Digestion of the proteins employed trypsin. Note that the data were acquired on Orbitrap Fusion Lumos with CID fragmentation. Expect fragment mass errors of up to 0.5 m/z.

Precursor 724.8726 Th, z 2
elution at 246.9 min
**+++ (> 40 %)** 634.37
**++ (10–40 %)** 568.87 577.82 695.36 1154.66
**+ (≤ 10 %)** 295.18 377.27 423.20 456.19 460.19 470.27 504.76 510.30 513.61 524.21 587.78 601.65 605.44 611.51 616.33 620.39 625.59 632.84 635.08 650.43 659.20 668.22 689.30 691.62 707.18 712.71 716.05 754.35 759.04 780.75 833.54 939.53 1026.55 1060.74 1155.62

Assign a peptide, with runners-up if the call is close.
(tmt)-FFGNPFSQLY
Posterior probability: 99%

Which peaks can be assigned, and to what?
1154.66 b8, 695.36 b4, 716.05 precursor-H2O++, 754.35 y6, 939.53 b6, 1026.55 b7, 295.18 y2, 510.30 y4, 423.20 y3, 377.27 b1, 1155.62 b8 M+1